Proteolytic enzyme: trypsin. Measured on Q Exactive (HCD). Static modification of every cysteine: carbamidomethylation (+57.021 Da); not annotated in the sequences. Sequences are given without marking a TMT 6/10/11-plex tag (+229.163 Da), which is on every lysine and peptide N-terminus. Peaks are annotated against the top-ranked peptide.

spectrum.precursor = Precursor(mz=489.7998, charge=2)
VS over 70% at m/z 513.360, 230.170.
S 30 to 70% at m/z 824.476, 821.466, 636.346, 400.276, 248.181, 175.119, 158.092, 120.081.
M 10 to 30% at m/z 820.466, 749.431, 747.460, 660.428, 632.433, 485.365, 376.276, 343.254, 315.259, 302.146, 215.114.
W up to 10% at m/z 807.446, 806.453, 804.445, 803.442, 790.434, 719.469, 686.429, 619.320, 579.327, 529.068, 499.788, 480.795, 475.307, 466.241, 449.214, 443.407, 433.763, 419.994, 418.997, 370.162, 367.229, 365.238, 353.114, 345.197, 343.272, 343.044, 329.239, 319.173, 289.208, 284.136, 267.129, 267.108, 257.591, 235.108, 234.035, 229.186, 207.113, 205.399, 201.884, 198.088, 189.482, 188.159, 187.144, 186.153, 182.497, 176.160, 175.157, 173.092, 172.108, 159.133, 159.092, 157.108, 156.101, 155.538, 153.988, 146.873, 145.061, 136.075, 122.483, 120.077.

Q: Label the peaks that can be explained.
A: 120.081 imm F, 145.061 internal-SG, 157.108 y(1)-H2O, 158.092 y(1)-NH3, 175.119 y(1), 207.113 internal-FS-CO, 215.114 y(2)-NH3, 230.170 whole tag, 235.108 internal-FS, 302.146 y(3)-NH3, 315.259 a(1), 319.173 y(3), 343.254 b(1), 400.276 b(2), 449.214 y(4)-NH3, 466.241 y(4), 480.795 precursor-H2O²⁺, 485.365 a(3), 513.360 b(3), 579.327 y(5), 619.320 y(6)-NH3, 632.433 a(4), 636.346 y(6), 660.428 b(4), 719.469 a(5), 747.460 b(5)

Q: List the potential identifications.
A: {"LGLFSGR": "very strong, 99%"}

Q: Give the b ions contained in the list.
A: b1, b2, b3, b4 and b5.